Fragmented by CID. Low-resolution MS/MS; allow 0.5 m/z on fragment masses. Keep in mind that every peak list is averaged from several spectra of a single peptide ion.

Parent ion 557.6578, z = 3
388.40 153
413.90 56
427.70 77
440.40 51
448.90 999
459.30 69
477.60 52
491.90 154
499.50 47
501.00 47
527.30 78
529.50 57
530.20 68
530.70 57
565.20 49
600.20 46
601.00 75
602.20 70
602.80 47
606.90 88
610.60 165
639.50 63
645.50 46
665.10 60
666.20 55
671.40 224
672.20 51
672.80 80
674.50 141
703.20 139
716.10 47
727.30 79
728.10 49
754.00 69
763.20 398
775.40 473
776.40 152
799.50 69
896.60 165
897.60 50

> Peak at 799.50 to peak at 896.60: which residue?
A gap of 97.10 fits proline (P), residue mass 97.05.

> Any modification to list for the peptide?
No modification to report.

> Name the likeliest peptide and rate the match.
RIQEFTPQLVQLAK (99%)

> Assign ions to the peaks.
459.30 is y4, 799.50 is y7, 896.60 is y8, 448.90 is y8^2, 499.50 is y9^2, 527.30 is b4, 674.50 is b5, 775.40 is b6, 388.40 is b6^2, 606.90 is b10^2, 763.20 is b13^2, 491.90 is b8-H2O^2, 776.40 is b6+i, 897.60 is y8+i

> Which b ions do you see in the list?
b4, b5, b6, b10 and b13.

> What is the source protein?
Mannose-6-phosphate isomerase (pmi40, O43014), residues 194 to 207.

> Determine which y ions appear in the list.
y4, y7, y8 and y9.

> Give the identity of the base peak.
m/z 448.90 is y8^2: the last 8 residues (PQLVQLAK), charge 2+.